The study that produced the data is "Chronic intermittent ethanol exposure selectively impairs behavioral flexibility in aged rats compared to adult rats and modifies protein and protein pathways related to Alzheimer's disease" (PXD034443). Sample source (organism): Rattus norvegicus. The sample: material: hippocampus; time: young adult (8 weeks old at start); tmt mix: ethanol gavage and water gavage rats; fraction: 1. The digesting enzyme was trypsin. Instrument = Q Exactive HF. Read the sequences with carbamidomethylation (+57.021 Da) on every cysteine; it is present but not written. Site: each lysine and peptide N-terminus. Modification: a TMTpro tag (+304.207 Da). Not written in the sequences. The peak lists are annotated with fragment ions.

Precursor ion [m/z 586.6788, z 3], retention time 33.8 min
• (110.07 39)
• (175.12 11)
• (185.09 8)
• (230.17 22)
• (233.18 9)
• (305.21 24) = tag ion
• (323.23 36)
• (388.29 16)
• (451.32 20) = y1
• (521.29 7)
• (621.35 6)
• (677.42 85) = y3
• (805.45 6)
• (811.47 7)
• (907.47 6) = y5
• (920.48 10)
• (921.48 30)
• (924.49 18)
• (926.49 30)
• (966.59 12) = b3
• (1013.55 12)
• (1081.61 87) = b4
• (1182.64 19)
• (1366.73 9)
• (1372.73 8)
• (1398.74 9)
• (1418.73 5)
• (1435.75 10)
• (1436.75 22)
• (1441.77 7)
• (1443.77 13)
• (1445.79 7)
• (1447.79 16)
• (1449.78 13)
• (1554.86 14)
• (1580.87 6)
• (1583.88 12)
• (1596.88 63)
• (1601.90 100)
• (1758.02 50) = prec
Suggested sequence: NKDDPEK
Estimated probability: 0.95
Next best: -
Mods: only the fixed ones
Error: +0.3 ppm
Explained intensity: 32%
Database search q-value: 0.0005
Protein's organism: Rattus norvegicus
Measured neutral mass: 1757.015 Da